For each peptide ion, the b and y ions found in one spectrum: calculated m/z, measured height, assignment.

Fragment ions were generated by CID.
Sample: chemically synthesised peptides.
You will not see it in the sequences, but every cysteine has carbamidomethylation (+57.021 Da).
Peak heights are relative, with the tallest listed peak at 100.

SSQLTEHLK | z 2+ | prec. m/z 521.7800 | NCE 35
740.430, 100 = y6;
627.346, 82 = y5;
896.447, 32 = b8;
434.748, 25 = y7^2;
416.214, 21 = b4;
478.264, 20 = y8^2;
303.130, 17 = b3;
783.363, 16 = b7;
868.489, 16 = y7;
397.256, 13 = y3;
175.071, 9 = b2;
260.197, 8 = y2;
646.304, 6 = b6;
526.298, 4 = y4;
392.185, 3 = b7^2;
147.113, 1 = y1;
955.521, 1 = y8;
314.177, 1 = y5^2

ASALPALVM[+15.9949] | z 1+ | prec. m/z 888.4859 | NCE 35
546.296, 100 = y5;
723.440, 50 = b8;
624.372, 28 = b7;
659.380, 11 = y6;
511.287, 10 = b6;
730.417, 5 = y7;
378.206, 4 = y3;
265.122, 2 = y2;
440.250, 2 = b5;
343.198, 1 = b4;
449.243, 1 = y4;
817.449, 1 = y8

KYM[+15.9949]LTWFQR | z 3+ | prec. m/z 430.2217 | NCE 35
327.170, 100 = b5^2;
450.246, 95 = y3;
420.210, 79 = b6^2;
636.325, 73 = y4;
318.666, 67 = y4^2;
303.178, 37 = y2;
653.333, 35 = b5;
225.627, 25 = y3^2;
493.744, 21 = b7^2;
552.285, 14 = b4;
175.119, 12 = y1;
839.412, 11 = b6;
369.190, 11 = y5^2;
439.201, 8 = b3;
557.773, 7 = b8^2;
580.781, 6 = y8^2;
499.250, 3 = y7^2;
292.166, 2 = b2;
737.373, 2 = y5;
220.104, 1 = b3^2;
152.092, 1 = y2^2;
986.480, 1 = b7;
850.457, 1 = y6